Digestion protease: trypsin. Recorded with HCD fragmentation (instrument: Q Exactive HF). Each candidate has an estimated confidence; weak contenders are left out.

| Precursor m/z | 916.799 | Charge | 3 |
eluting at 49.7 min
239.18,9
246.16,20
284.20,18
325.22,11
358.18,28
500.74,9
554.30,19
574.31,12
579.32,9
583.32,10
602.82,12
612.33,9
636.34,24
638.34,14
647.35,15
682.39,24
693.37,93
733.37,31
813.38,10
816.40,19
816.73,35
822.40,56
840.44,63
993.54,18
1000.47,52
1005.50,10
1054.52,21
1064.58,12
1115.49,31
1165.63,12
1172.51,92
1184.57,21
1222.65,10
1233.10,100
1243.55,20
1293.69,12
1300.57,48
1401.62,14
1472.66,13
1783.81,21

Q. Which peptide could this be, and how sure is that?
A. ALVPPYPVKPVDATGAGDC(cam)FGGSFVAR - 0.99

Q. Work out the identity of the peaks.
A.
246.16	y2
284.20	b3
325.22	PVK internal
358.18	PPY internal
500.74	y9(2+)
554.30	PPYPV internal
579.32	y5
636.34	y6
682.39	PPYPVK internal
693.37	y7
822.40	y24(3+)
840.44	y8
1000.47	y9
1054.52	y21(2+)
1115.49	y10
1172.51	y11
1184.57	y23(2+)
1233.10	y24(2+)
1243.55	y12
1300.57	y13
1401.62	y14
1472.66	y15
1783.81	y18